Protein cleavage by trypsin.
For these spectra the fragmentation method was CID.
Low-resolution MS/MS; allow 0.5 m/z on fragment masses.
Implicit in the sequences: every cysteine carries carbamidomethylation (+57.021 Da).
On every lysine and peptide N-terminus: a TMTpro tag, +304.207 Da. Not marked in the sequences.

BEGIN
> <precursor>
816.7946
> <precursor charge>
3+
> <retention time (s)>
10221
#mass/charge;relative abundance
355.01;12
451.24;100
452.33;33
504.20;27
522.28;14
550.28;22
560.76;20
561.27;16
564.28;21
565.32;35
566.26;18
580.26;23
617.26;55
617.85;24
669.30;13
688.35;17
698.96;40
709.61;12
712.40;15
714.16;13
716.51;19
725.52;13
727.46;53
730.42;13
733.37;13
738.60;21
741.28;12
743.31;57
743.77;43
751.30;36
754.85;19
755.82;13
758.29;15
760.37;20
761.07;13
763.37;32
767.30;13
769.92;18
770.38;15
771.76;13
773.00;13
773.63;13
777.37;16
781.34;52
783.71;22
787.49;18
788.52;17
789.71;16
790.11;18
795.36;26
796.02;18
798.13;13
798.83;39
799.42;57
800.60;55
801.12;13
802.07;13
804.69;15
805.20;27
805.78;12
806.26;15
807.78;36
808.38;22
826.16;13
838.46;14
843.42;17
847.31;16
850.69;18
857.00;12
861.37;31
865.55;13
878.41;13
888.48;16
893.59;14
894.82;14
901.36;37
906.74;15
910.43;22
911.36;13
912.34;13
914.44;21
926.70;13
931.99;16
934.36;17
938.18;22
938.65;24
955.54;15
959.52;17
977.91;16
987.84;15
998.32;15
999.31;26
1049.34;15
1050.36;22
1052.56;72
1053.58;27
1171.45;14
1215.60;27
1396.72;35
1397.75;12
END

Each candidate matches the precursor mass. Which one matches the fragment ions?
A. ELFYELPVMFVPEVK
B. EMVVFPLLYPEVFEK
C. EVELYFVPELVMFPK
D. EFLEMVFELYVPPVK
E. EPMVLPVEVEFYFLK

Chosen: B (EMVVFPLLYPEVFEK). A count of matched b and y ions gives 5 for A, 13 for B, 5 for C, 8 for D and 6 for E.

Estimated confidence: 99%
Fragment assignments: {"y1": 451.24, "y6": 1052.56, "b8++": 617.26, "y3": 727.46, "b9++": 698.96, "b9": 1396.72, "b2": 565.32, "y1 isotope": 452.33, "b4": 763.37, "b12++": 861.37, "y6 isotope": 1053.58, "y7": 1215.60, "y2": 580.26, "b5": 910.43, "b7++": 560.76, "y10++": 769.92, "y11++": 843.42, "y5": 955.54, "b5 isotope": 911.36, "b9 isotope": 1397.75}